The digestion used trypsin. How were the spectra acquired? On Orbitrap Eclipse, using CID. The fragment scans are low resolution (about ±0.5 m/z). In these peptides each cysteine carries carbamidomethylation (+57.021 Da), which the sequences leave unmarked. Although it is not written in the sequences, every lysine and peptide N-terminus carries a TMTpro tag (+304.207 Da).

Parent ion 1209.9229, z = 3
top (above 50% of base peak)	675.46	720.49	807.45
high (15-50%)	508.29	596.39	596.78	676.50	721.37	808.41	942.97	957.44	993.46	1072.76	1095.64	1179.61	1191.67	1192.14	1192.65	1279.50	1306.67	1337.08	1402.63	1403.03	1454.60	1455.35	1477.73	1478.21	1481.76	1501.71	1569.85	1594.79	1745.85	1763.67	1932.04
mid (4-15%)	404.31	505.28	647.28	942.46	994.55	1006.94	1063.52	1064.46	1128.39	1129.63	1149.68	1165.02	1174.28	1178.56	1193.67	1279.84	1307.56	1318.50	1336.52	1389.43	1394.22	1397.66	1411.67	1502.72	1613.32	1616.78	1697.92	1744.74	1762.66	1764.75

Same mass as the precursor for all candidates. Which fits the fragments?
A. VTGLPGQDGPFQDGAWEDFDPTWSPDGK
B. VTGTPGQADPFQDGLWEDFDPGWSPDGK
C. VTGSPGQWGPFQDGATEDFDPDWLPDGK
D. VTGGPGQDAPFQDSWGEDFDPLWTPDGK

Which one? A, VTGLPGQDGPFQDGAWEDFDPTWSPDGK. The number of matched b and y ions is 22 for A, 7 for B, 6 for C and 6 for D.

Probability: 0.99
Fragment annotation:
508.29	y2
720.49	y4
807.45	y5
993.46	y6
1191.67	y8
596.39	y8++
1306.67	y9
1697.92	y12
942.46	y13++
1006.94	y15++
1128.39	y17++
1336.52	y21++
404.31	b1
505.28	b2
675.46	b4
1072.76	b8
1129.63	b9
1501.71	b12
1616.78	b13
1744.74	b15
1318.50	b22++
1454.60	b24++
1402.63	b23-H2O++
676.50	b4 isotope
721.37	y4 isotope
808.41	y5 isotope
994.55	y6 isotope
1307.56	y9 isotope
1502.72	b12 isotope